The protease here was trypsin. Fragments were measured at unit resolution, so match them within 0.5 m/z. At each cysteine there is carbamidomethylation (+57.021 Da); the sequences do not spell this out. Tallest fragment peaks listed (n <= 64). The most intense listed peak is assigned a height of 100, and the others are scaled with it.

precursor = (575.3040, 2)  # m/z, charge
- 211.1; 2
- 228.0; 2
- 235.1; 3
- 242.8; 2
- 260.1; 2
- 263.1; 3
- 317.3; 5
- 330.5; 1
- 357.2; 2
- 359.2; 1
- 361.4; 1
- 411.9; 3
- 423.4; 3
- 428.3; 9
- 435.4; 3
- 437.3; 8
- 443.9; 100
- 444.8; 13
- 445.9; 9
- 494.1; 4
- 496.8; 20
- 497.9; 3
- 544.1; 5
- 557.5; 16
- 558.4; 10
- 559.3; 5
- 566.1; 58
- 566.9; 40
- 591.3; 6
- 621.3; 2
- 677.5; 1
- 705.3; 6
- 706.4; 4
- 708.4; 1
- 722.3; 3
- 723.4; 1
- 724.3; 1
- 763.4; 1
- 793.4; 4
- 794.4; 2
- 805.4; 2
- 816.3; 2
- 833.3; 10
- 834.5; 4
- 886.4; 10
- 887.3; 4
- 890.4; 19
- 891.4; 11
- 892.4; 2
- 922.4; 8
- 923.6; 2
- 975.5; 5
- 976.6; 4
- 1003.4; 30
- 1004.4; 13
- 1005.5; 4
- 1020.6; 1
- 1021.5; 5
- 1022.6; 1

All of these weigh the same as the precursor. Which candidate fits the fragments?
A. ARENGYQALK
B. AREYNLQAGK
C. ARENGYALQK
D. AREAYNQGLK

D, which is AREAYNQGLK.

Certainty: very high
Peak annotations: [(317.3, "y3"), (722.3, "y6"), (793.4, "y7"), (922.4, "y8"), (428.3, "b4"), (591.3, "b5"), (705.3, "b6"), (833.3, "b7"), (890.4, "b8"), (1003.4, "b9"), (975.5, "a9"), (566.1, "prec-H2O²⁺"), (723.4, "y6 13C"), (794.4, "y7 13C"), (834.5, "b7 13C"), (891.4, "b8 13C"), (923.6, "y8 13C"), (1004.4, "b9 13C")]